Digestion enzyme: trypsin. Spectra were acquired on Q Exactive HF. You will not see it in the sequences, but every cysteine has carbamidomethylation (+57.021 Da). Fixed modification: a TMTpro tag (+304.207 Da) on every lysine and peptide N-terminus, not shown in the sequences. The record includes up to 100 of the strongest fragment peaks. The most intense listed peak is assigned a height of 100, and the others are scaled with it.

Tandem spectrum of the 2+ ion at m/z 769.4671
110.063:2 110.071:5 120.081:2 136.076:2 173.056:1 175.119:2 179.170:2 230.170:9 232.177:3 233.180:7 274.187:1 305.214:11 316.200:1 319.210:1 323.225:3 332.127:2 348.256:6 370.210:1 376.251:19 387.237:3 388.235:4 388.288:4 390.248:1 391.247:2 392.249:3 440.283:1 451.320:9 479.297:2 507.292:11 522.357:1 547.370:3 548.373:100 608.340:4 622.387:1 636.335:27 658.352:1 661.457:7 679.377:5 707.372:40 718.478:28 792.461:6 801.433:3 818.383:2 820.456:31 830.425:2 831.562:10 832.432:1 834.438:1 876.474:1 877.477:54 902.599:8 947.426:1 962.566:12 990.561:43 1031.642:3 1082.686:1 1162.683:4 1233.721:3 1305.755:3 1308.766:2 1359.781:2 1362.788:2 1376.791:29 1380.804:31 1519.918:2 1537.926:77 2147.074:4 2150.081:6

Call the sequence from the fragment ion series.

The neutral mass calculated from the precursor m/z 769.4671 and charge 2+ is 1536.920 Da.

y series (read from the C-terminus; start 19.018, water plus a proton):
y1 451.320: +432.302 = K(+304.21)
y2 548.373: +97.053 = P
y3 661.457: +113.084 = L/I
y4 718.478: +57.021 = G
y5 831.562: +113.084 = L/I
y6 902.599: +71.037 = A
y7 1031.642: +129.043 = E
y8 1162.683: +131.041 = M
Whole peptide (MH+) minus the last y ion: 375.24 = A with the terminal +304.21

b series from the N-terminal end, starting value H+ (1.007):
b1 376.251: +375.244 = A with the terminal +304.21
b2 507.292: +131.041 = M
b3 636.335: +129.043 = E
b4 707.372: +71.037 = A
b5 820.456: +113.084 = L/I
b6 877.477: +57.021 = G
b7 990.561: +113.084 = L/I
From the end of the b ladder to the whole peptide (MH+, less water): 529.36 = possibly K(+304.21) + P (order not shown)

The peptide comes out as AMEAIGLPK, calculated mass 1536.919 Da. These steps cannot tell L from I.

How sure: 99%
Peaks accounted for: y1 +K = 451.320 | y2 +P = 548.373 | y3 +L = 661.457 | y4 +G = 718.478 | y5 +I = 831.562 | y6 +A = 902.599 | y7 +E = 1031.642 | y8 +M = 1162.683 | b1 +A = 376.251 | b2 +M = 507.292 | b3 +E = 636.335 | b4 +A = 707.372 | b5 +I = 820.456 | b6 +G = 877.477 | b7 +L = 990.561 | a1 = 348.256 | a2 = 479.297 | a3 = 608.340 | a4 = 679.377 | a5 = 792.461 | a7 = 962.566 | parent = 1537.926 | int MEA = 332.127 | cleaved tag = 305.214